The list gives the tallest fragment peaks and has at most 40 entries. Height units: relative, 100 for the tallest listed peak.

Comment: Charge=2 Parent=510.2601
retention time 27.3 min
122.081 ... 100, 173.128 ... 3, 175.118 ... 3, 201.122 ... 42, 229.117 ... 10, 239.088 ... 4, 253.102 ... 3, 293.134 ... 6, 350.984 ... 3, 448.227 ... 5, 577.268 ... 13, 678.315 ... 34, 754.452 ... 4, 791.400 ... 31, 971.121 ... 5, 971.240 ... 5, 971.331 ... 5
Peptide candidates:
#1 DILTESWR (99%)
PTMs: none
Formula: C45H70N12O15
Explained intensity: 50%
Bond coverage: 5 of 7
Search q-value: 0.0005
Neutral mass: 1018.506 Da
Identified fragments: y1 at 175.12, a2 at 201.12, b2 at 229.12, y3 at 448.23, y4 at 577.27, y5 at 678.32, y6 at 791.40

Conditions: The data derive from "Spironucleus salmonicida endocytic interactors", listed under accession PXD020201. The sample analysed here came from Spironucleus salmonicida. Digested with trypsin. The measurements were made on Orbitrap Fusion Lumos.